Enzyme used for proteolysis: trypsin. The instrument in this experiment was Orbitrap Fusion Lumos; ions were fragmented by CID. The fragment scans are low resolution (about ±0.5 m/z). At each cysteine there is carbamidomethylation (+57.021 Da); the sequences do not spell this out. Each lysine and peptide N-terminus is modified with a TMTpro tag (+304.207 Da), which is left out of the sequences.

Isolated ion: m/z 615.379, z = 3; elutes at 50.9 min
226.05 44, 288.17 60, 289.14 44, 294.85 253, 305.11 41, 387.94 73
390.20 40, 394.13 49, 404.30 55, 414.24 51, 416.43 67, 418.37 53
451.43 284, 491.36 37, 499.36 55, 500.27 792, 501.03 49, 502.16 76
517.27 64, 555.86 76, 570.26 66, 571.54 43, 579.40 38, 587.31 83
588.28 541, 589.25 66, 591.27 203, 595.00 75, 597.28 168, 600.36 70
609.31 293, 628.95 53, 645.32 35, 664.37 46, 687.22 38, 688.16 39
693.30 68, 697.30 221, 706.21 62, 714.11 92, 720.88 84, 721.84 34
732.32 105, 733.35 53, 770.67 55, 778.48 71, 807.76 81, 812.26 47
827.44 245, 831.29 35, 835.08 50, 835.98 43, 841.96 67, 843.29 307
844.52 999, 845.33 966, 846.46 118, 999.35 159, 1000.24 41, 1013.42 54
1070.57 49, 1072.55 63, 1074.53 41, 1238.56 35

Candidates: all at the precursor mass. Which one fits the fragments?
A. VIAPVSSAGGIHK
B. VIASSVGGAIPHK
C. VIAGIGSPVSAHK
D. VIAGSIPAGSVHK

Option D, VIAGSIPAGSVHK. b and y ions that find a matching peak: 10 for A, 10 for B, 14 for C and 22 for D.

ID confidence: 0.99
Peak identities:
ion	m/z
y7++	500.27
y2+ or b3+	588.28
precursor-H2O+++	609.31
y1+ or y6++	451.43
y2++ or b3++	294.85
b6-H2O+	827.44
b12++	697.30
y9-H2O++	591.27
y7+	999.35
b5+	732.32
y12++	720.88
y9++	600.36
b2+	517.27
b1+	404.30
b8+	1013.42
b5+ M+1	733.35
b9+	1070.57
y11++	664.37
y7+ M+1	1000.24
b10++	579.40
y3+	687.22
y5+	831.29
b4+	645.32